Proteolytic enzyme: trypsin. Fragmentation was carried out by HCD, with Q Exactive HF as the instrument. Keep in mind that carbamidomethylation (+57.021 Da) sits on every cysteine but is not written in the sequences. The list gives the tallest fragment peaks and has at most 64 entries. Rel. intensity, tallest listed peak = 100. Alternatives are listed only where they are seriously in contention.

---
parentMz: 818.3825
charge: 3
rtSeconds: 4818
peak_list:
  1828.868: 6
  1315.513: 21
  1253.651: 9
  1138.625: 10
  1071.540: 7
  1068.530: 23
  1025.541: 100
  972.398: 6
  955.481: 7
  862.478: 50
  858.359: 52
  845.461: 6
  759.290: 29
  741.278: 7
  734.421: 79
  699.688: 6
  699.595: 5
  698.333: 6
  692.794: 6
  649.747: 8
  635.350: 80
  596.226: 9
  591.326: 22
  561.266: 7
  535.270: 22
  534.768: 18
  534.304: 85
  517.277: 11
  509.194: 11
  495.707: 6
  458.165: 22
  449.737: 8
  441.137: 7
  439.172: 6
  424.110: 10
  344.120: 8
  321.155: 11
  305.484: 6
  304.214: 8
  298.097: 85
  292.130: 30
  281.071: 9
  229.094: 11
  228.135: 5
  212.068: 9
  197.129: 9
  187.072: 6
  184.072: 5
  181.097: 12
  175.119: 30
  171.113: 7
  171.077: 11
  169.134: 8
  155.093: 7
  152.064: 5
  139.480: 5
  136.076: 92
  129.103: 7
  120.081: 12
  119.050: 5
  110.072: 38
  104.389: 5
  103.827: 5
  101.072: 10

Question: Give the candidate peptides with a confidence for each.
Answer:
#1 HCPNSYVNNNDIYQVTPVYR [very strong]

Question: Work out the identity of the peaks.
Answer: y1 = 175.119, y4 = 534.304, y5 = 635.350, y6 = 734.421, y7 = 862.478, y8 = 1025.541, y9 = 1138.625, y10 = 1253.651, b2 = 298.097, b4 = 509.194, b5 = 596.226, b6 = 759.290, b7 = 858.359, b8 = 972.398, b11 = 1315.513, y2-NH3 = 321.155, y4-NH3 = 517.277, b6-H2O = 741.278, b11-NH3^2+ = 649.747, internal PV-CO = 169.134, internal PV = 197.129, internal QV = 228.135, internal NN = 229.094, internal YQ = 292.130, internal NND = 344.120, internal NNND = 458.165, internal PNSYV = 561.266, Q immonium = 101.072, H immonium = 110.072, Y immonium = 136.076